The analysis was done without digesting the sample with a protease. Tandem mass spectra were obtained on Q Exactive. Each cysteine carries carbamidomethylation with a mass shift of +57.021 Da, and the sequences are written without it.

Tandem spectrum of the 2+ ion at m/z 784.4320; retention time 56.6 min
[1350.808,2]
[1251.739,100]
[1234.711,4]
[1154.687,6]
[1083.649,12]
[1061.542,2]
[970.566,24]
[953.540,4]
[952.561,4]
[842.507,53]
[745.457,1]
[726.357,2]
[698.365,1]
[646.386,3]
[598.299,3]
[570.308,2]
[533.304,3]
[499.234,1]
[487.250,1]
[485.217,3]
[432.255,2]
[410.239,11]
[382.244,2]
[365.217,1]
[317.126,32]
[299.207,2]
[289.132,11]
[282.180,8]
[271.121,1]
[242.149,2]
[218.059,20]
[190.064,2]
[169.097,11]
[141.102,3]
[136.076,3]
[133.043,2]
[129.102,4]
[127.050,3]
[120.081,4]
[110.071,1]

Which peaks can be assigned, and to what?
| m/z | ion |
|---|---|
| 133.043 | a1 |
| 141.102 | int(PA-CO) |
| 169.097 | int(PA) |
| 190.064 | a2 |
| 218.059 | b2 |
| 242.149 | int(IQ) |
| 282.180 | int(PAI) |
| 289.132 | a3 |
| 317.126 | b3 |
| 410.239 | int(PAIQ) |
| 432.255 | y4 |
| 485.217 | b5 |
| 533.304 | y5 |
| 570.308 | a6 |
| 598.299 | b6 |
| 646.386 | y6 |
| 698.365 | a7 |
| 726.357 | b7 |
| 745.457 | y7 |
| 842.507 | y8 |
| 952.561 | y9-H2O |
| 953.540 | y9-NH3 |
| 970.566 | y9 |
| 1083.649 | y10 |
| 1154.687 | y11 |
| 1234.711 | y12-NH3 |
| 1251.739 | y12 |
| 1350.808 | y13 |

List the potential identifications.
CGVPAIQPVLTGLSR, probability 99%

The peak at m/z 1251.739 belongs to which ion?
The peak at m/z 1251.739 is the ion y12, which here means the last 12 residues (PAIQPVLTGLSR), charge 1+.

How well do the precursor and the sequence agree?
The theoretical value, m/z 784.4349, yields a relative error of -3.7 ppm.

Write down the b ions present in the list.
b2, b3, b5, b6 and b7.

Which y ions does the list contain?
y4, y5, y6, y7, y8, y9, y10, y11, y12 and y13.